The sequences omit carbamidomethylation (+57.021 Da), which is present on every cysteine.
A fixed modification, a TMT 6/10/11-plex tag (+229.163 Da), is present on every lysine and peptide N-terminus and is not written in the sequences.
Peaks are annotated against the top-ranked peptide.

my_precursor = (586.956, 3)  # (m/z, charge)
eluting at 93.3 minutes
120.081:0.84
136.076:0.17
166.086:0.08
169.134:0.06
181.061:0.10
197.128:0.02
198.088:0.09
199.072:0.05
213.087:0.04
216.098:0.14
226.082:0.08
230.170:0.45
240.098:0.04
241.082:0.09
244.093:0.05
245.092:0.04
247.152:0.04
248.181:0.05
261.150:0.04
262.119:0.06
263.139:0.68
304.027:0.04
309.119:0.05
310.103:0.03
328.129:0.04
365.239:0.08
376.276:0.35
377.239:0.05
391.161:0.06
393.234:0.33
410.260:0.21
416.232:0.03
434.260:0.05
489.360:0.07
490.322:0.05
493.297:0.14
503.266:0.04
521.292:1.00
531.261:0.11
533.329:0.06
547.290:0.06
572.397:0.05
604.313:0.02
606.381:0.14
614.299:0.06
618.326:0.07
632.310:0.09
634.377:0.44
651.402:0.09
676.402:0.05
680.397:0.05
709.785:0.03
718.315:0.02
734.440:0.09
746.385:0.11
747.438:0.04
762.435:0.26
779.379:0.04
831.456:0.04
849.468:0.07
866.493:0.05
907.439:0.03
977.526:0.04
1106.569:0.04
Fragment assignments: 120.081 (imm. F), 136.076 (imm. Y), 166.086 (y1), 198.088 (QS-H2O internal), 216.098 (QS internal), 226.082 (EN-H2O internal), 230.170 (cleaved tag), 244.093 (EN internal), 262.119 (NF internal), 263.139 (y2), 365.239 (a1), 391.161 (ENF internal), 393.234 (b1), 493.297 (a2), 521.292 (b2), 606.381 (a3), 634.377 (b3), 734.440 (a4), 762.435 (b4), 831.456 (b5-H2O), 849.468 (b5), 977.526 (b6), 1106.569 (b7)
Suggested sequence: YQLQSQENFEPF [near certain, 99%]
Modifications: only the fixed ones | Elemental formula: C78[13C]4H116N17[15N]O25 | Bond coverage: 9 of 11 | From protein: Fatty acid-binding protein, liver (Fabp1, P12710) | Residues: 7-18 | Organism: Mus musculus | Cleavage: one end was not made by the enzyme | Residues whose order the peaks leave open: N8-E10

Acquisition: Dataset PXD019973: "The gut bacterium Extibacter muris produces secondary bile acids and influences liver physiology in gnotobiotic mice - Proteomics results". Sample source (organism): Mus musculus. Recorded for this sample: material: liver. Cleaved with trypsin. Instrument | Q Exactive HF.